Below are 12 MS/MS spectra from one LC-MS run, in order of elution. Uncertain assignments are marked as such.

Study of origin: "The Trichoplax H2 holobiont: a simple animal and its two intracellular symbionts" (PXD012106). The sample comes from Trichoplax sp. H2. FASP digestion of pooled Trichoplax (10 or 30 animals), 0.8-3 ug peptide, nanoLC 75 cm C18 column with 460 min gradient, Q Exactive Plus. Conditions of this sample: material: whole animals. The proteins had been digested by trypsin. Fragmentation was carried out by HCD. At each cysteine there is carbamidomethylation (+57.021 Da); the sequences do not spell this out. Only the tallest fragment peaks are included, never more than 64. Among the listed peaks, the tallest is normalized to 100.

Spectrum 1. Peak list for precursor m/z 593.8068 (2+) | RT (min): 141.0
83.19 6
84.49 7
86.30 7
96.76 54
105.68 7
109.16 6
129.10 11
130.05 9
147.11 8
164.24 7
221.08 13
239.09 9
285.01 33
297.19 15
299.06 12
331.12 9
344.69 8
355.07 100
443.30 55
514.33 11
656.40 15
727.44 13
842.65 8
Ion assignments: 147.11 -> y1 +K; 443.30 -> y4 +PAK; 514.33 -> y5 +A; 656.40 -> y7 +AA; 727.44 -> y8 +A; 130.05 -> b1 +[Acetyl]-S; 129.10 -> y1-H2O; 297.19 -> internal PAK; 331.12 -> internal SDQ
Proposed peptides: {"[Acetyl]-SSDQAAAAPAKK": 0.99}
Modified residues: acetylation on the N-terminus | Precursor mass error: +0.1 ppm | Explained intensity: 35% | Protein match: H15 domain-containing protein (TRIADDRAFT_53828, B3RQA0) | Observed mass: 1185.599 Da

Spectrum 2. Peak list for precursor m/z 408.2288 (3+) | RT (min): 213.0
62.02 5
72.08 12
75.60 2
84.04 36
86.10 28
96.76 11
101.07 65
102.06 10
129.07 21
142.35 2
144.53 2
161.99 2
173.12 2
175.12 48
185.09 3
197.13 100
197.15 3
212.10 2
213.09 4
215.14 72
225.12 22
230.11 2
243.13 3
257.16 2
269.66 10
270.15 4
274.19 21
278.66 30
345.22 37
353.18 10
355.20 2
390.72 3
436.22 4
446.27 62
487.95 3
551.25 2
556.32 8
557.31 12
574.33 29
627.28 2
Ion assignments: 175.12 -> y1 +R; 345.22 -> y3 +VA; 173.12 -> y3^2+; 446.27 -> y4 +T; 101.07 -> a1; 72.08 -> immonium V; 84.04 -> immonium Q-NH3; 86.10 -> immonium L/I
Proposed peptides: {"QMGHPIITVAR": 0.80, "none of these": 0.20}
Observed mass: 1221.665 Da

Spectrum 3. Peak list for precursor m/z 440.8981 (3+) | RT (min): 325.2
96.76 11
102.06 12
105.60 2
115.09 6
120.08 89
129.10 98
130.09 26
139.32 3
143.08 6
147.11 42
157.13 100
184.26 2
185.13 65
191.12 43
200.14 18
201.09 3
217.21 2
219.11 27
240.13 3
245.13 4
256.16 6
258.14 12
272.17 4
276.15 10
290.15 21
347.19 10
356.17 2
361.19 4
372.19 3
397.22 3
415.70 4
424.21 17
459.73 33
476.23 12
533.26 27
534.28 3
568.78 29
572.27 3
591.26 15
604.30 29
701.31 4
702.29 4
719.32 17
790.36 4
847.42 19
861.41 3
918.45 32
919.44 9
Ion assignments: 147.11 -> y1 +K; 276.15 -> y2 +E; 347.19 -> y3 +A; 476.23 -> y4 +E; 591.26 -> y5 +D; 719.32 -> y6 +Q; 847.42 -> y7 +K; 424.21 -> y7^2+; 918.45 -> y8 +A; 459.73 -> y8^2+; 533.26 -> y9^2+ +F; 568.78 -> y10^2+ +A; 604.30 -> y11^2+ +A; 185.13 -> b2 +LA; 256.16 -> b3 +A; 129.10 -> y1-H2O; 130.09 -> y1-NH3; 258.14 -> y2-H2O; 701.31 -> y6-H2O; 702.29 -> y6-NH3; 415.70 -> y7-NH3^2+; 157.13 -> a2; 115.09 -> internal AA-CO; 143.08 -> internal AA; 191.12 -> internal AF-CO; 200.14 -> internal AK; 201.09 -> internal EA; 219.11 -> internal AF; 290.15 -> internal AAF; 361.19 -> internal AAFA; 102.06 -> immonium E; 120.08 -> immonium F
Proposed peptides: {"LAAFAKQDEAEK": 0.99}
Modified residues: none | Precursor mass error: +0.3 ppm | Explained intensity: 93% | Protein match: Ribosomal protein L19 (TRIADDRAFT_64417, B3SDH9) | Observed mass: 1319.672 Da

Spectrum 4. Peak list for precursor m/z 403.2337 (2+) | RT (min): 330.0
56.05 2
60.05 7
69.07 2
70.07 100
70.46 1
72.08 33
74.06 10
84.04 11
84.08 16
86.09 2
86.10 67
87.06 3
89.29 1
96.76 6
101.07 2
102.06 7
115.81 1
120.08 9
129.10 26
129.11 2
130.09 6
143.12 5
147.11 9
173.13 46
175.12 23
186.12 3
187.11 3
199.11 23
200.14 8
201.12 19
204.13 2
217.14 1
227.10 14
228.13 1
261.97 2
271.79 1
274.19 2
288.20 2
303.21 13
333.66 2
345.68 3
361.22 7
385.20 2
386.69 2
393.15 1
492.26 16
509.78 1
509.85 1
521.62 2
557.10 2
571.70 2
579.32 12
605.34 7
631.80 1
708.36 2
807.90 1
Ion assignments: 175.12 -> y1 +R; 274.19 -> y2 +V; 361.22 -> y3 +S; 492.26 -> y4 +M; 605.34 -> y5 +I; 201.12 -> b2 +SL; 60.05 -> a1; 173.13 -> a2; 187.11 -> internal SV; 72.08 -> immonium V; 86.10 -> immonium L/I
Proposed peptides: {"SLIMSVR": 0.95}
Modified residues: none | Precursor mass error: +0.1 ppm | Explained intensity: 41% | Protein match: Clathrin heavy chain (TRIADDRAFT_51044, B3SAN9) | Observed mass: 804.453 Da

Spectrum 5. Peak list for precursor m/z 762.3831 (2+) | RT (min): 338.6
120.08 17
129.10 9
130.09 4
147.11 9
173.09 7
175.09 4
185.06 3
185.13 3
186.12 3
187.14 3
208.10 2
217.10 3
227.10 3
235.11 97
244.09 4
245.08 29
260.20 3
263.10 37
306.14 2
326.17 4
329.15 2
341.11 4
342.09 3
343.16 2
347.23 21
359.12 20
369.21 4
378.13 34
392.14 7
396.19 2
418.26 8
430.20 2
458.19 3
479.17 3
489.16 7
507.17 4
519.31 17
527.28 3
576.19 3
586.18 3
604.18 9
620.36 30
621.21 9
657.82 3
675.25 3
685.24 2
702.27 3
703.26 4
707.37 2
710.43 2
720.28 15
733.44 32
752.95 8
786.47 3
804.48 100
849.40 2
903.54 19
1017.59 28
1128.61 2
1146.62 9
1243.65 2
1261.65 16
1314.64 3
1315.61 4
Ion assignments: 147.11 -> y1 +K; 260.20 -> y2 +L; 347.23 -> y3 +S; 418.26 -> y4 +A; 519.31 -> y5 +T; 620.36 -> y6 +T; 733.44 -> y7 +L; 804.48 -> y8 +A; 903.54 -> y9 +V; 1017.59 -> y10 +N; 1146.62 -> y11 +E; 1261.65 -> y12 +D; 263.10 -> b2 +DF; 378.13 -> b3 +D; 507.17 -> b4 +E; 621.21 -> b5 +N; 720.28 -> b6 +V; 129.10 -> y1-H2O; 130.09 -> y1-NH3; 786.47 -> y8-H2O; 1128.61 -> y11-H2O; 1243.65 -> y12-H2O; 489.16 -> b4-H2O; 604.18 -> b5-NH3; 702.27 -> b6-H2O; 703.26 -> b6-NH3; 235.11 -> a2; 173.09 -> internal TA; 185.13 -> internal AL; 244.09 -> internal EN; 245.08 -> internal DE; 341.11 -> internal DEN-H2O; 343.16 -> internal ENV; 359.12 -> internal DEN; 392.14 -> internal FDE; 120.08 -> immonium F
Proposed peptides: {"DFDENVALTTASLK": 0.99}
Modified residues: none | Precursor mass error: +0.1 ppm | Explained intensity: 88% | Protein match: Caveolin (TRIADDRAFT_56887, B3RWV2) | Observed mass: 1522.752 Da

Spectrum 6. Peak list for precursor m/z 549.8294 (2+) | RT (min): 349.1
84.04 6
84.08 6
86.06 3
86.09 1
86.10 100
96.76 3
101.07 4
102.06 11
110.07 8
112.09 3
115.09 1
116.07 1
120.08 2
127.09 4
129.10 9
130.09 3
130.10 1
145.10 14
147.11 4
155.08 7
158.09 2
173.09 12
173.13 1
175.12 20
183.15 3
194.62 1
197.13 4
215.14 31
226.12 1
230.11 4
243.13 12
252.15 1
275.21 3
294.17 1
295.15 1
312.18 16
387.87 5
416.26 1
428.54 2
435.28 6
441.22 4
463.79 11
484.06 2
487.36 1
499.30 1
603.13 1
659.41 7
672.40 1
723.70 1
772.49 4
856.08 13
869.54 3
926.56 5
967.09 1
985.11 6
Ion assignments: 147.11 -> y1 +K; 275.21 -> y2 +K; 487.36 -> y4 +VL; 659.41 -> y6 +GD; 772.49 -> y7 +I; 869.54 -> y8 +P; 435.28 -> y8^2+; 926.56 -> y9 +G; 463.79 -> y9^2+; 499.30 -> y10^2+ +A; 173.09 -> b2 +TA; 230.11 -> b3 +G; 129.10 -> y1-H2O; 130.09 -> y1-NH3; 155.08 -> b2-H2O; 145.10 -> a2; 226.12 -> internal AGP; 84.08 -> immonium K-NH3; 86.10 -> immonium L/I
Proposed peptides: {"TAGPIGDVLKK": 0.99}
Modified residues: none | Precursor mass error: -0.2 ppm | Explained intensity: 53% | Protein match: Prostaglandin reductase 1 (TRIADDRAFT_28673, B3S436) | Observed mass: 1097.644 Da

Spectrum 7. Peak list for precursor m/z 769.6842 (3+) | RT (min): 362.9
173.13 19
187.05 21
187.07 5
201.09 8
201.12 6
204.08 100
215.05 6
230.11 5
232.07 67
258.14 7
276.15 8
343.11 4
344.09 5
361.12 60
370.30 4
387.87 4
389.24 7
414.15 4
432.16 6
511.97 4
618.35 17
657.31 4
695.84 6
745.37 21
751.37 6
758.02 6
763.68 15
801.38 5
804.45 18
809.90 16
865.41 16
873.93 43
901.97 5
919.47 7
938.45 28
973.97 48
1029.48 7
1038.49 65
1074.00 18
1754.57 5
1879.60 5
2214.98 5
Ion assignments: 276.15 -> y2 +EK; 389.24 -> y3 +L; 618.35 -> y5 +TQ; 804.45 -> y7 +SV; 919.47 -> y8 +D; 695.84 -> y12^2+; 745.37 -> y13^2+ +V; 809.90 -> y14^2+ +E; 873.93 -> y15^2+ +Q; 938.45 -> y16^2+ +E; 973.97 -> y17^2+ +A; 1038.49 -> y18^2+ +E; 1074.00 -> y19^2+ +A; 232.07 -> b2 +CA; 361.12 -> b3 +E; 432.16 -> b4 +A; 258.14 -> y2-H2O; 801.38 -> y14-NH3^2+; 865.41 -> y15-NH3^2+; 1029.48 -> y18-H2O^2+; 343.11 -> b3-H2O; 414.15 -> b4-H2O; 204.08 -> a2; 763.68 -> prec-H2O^3+; 173.13 -> internal VT-CO; 187.07 -> internal DA; 201.09 -> internal AE; 201.12 -> internal VT; 230.11 -> internal TQ
Proposed peptides: {"CAEAEQEVRDAEDSVTQLEK": 0.99}
Modified residues: only the fixed ones | Precursor mass error: -1.1 ppm | Explained intensity: 89% | Protein match: Tropomyosin (TRIADDRAFT_60383, B3S827) | Observed mass: 2306.031 Da

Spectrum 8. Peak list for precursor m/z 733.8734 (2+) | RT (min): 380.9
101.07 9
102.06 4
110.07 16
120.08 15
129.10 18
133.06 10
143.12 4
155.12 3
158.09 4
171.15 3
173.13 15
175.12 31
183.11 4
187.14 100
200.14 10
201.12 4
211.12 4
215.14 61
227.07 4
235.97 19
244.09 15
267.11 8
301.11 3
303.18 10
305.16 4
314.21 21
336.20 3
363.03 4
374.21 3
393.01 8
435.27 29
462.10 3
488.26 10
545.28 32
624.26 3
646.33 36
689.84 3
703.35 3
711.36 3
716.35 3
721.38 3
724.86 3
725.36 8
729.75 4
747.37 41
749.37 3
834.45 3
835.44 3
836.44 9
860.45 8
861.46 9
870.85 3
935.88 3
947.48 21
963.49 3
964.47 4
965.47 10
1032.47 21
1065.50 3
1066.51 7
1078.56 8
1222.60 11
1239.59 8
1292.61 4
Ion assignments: 175.12 -> y1 +R; 435.27 -> y3 +LF; 834.45 -> y7; 963.49 -> y8 +E; 1239.59 -> y10 +FE; 1032.47 -> b9; 1292.61 -> b11 +LF; 158.09 -> y1-NH3; 305.16 -> y2-NH3; 703.35 -> y6-H2O; 689.84 -> y11-NH3^2+; 211.12 -> b2-NH3; 724.86 -> prec-H2O^2+; 725.36 -> prec-NH3^2+; 102.06 -> immonium E; 120.08 -> immonium F
Proposed peptides: {"ARFEELNGDLFR": 0.90}
Modified residues: none | Precursor mass error: +0.6 ppm | Explained intensity: 20% | Observed mass: 1465.732 Da

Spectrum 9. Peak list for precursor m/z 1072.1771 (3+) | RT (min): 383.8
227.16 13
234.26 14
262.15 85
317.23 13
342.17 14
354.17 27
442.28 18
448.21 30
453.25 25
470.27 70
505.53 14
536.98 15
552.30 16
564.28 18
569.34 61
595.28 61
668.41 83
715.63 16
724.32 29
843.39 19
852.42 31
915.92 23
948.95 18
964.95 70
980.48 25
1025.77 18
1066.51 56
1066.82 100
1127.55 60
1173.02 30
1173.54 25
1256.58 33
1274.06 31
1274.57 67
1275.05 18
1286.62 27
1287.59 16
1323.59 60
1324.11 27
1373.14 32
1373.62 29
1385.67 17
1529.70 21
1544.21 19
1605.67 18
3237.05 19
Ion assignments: 262.15 -> y2 +SR; 448.21 -> y4 +GE; 595.28 -> y5 +F; 724.32 -> y6 +E; 852.42 -> y7 +K; 980.48 -> y8 +Q; 1127.55 -> y9 +F; 564.28 -> y9^2+; 1256.58 -> y10 +E; 1529.70 -> y13 +TTA; 964.95 -> y17^2+; 1173.02 -> y21^2+; 1274.06 -> y23^2+ +SD; 1323.59 -> y24^2+ +V; 1373.14 -> y25^2+ +V; 470.27 -> b5; 569.34 -> b6 +V; 668.41 -> b7 +V; 1286.62 -> b13; 1385.67 -> b14 +V; 843.39 -> b17^2+ +GNE; 354.17 -> b4-NH3; 453.25 -> b5-NH3; 552.30 -> b6-NH3; 1173.54 -> b23-NH3^2+; 442.28 -> a5; 1066.51 -> prec-NH3^3+; 342.17 -> internal GANV; 1274.57 -> y23^2+ isotope
Proposed peptides: {"KGANVVVSDTAEDVGNETTAEFQKEFGESR": 0.99}
Modified residues: none | Precursor mass error: +1.0 ppm | Explained intensity: 75% | Protein match: 15-hydroxyprostaglandin dehydrogenase [NAD(+)] (TRIADDRAFT_37607, B3RVY5) | Observed mass: 3213.509 Da

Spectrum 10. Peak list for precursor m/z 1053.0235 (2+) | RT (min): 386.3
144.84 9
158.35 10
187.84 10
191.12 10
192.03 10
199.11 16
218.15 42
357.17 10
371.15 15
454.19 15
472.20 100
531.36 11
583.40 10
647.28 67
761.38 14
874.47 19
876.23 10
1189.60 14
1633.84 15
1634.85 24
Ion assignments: 218.15 -> y2 +AK; 761.38 -> y8; 874.47 -> y9 +I; 1189.60 -> y12 +SDI; 1633.84 -> y16; 199.11 -> b2 +TP; 357.17 -> b4 +TG; 472.20 -> b5 +D; 454.19 -> b5-H2O; 371.15 -> internal PTGD; 1634.85 -> y16 isotope
Proposed peptides: {"TPTGDPFSLSDIINGESGVAK": 0.90}
Modified residues: none | Precursor mass error: +0.0 ppm | Explained intensity: 66% | Protein match: Choline transporter-like protein (TRIADDRAFT_53446, B3RP91) | Observed mass: 2104.032 Da

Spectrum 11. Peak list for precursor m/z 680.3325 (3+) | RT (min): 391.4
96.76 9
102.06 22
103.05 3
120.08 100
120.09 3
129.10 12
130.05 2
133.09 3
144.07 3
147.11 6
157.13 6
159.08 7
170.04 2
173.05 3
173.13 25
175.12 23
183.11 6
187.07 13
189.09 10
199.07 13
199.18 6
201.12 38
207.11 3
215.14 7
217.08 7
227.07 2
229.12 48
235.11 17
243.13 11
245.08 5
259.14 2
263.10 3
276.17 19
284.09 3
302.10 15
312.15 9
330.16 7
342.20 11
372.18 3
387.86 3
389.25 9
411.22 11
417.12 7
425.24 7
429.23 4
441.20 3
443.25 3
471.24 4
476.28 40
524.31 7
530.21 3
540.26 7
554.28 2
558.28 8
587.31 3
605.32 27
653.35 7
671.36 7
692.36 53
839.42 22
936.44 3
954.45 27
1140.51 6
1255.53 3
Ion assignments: 175.12 -> y1 +R; 276.17 -> y2 +T; 389.25 -> y3 +L; 476.28 -> y4 +S; 605.32 -> y5 +E; 692.36 -> y6 +S; 839.42 -> y7 +F; 954.45 -> y8 +D; 1140.51 -> y10 +GE; 1255.53 -> y11 +D; 229.12 -> b2 +VE; 342.20 -> b3 +I; 471.24 -> b4 +E; 558.28 -> b5 +S; 671.36 -> b6 +L; 259.14 -> y2-NH3; 587.31 -> y5-H2O; 936.44 -> y8-H2O; 540.26 -> b5-H2O; 653.35 -> b6-H2O; 201.12 -> a2; 443.25 -> a4; 159.08 -> internal GE-CO; 173.05 -> internal DG; 187.07 -> internal GE; 189.09 -> internal ES-CO; 199.07 -> internal ES-H2O; 207.11 -> internal FS-CO; 215.14 -> internal LT; 217.08 -> internal ES; 227.07 -> internal ED-H2O; 235.11 -> internal FS; 243.13 -> internal EI; 245.08 -> internal ED; 263.10 -> internal DF; 284.09 -> internal DGE-H2O; 302.10 -> internal DGE; 312.15 -> internal IES-H2O; 330.16 -> internal IES; 372.18 -> internal EIE; 417.12 -> internal DGED; 429.23 -> internal SLLD; 102.06 -> immonium E; 120.08 -> immonium F
Proposed peptides: {"VEIESLLDGEDFSESLTR": 0.99}
Modified residues: none | Precursor mass error: +0.7 ppm | Explained intensity: 84% | Protein match: Endoplasmic reticulum chaperone BIP (TRIADDRAFT_63625, B3RNC0) | Observed mass: 2037.976 Da

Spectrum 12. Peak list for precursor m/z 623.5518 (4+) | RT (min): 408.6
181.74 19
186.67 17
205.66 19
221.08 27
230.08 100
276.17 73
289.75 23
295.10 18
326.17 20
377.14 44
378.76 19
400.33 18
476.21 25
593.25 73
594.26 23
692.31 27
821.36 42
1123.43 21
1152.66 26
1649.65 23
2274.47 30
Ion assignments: 276.17 -> y2 +TR; 593.25 -> y5 +DSD; 692.31 -> y6 +V; 821.36 -> y7 +E; 230.08 -> b2 +DN; 377.14 -> b3 +F; 476.21 -> b4 +V; 326.17 -> internal VPE
Proposed peptides: {"DNFVPEVSELAQEVIEVDSDTR": 0.90}
Modified residues: none | Precursor mass error: +0.8 ppm | Explained intensity: 59% | Protein match: Small ribosomal subunit protein eS17 (TRIADDRAFT_37356, B3RRT8) | Observed mass: 2490.178 Da